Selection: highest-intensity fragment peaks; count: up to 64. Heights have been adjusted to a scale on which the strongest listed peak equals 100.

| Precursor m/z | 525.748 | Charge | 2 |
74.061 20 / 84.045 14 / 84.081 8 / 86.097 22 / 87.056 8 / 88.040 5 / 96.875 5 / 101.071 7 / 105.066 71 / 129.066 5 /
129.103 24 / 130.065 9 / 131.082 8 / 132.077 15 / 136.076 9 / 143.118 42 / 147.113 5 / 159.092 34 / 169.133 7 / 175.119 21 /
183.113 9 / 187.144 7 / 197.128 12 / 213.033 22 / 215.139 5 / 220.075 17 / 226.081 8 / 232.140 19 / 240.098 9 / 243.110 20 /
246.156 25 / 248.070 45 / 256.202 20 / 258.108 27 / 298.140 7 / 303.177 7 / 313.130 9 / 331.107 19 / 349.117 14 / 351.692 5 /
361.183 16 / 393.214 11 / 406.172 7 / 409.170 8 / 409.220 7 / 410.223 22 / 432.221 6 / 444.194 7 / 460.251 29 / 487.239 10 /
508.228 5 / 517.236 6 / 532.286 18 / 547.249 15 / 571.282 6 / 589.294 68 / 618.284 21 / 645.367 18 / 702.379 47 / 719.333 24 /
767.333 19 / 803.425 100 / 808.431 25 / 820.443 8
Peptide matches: {"SC[Carbamidomethyl]TIEVEGR": 0.99}
Monoisotopic mass: 1049.4812 Da; Explained intensity: 42%; Measured neutral mass: 1049.481 Da; Residues the ladder does not order: S1-C2
Peak identities:
| m/z | ion |
|---|---|
| 74.061 | Imm-T |
| 84.045 | Imm-E-H2O |
| 86.097 | Imm-L/I |
| 175.119 | y1 |
| 220.075 | a2 |
| 232.140 | y2 |
| 248.070 | b2 |
| 331.107 | b3-H2O |
| 349.117 | b3 |
| 351.692 | y6^2+ |
| 361.183 | y3 |
| 393.214 | y7-H2O^2+ |
| 444.194 | b4-H2O |
| 460.251 | y4 |
| 517.236 | p-NH3^2+ |
| 571.282 | y5-H2O |
| 589.294 | y5 |
| 702.379 | y6 |
| 803.425 | y7 |

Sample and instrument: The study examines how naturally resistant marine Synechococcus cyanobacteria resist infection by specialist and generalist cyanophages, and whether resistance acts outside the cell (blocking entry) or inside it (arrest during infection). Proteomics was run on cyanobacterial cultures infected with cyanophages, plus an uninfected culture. Experimental condition: organism: Synechococcus; treatment: cyanophage infection. The proteins were cleaved with trypsin. The mass spectrometer used was Q Exactive, with HCD as the fragmentation method.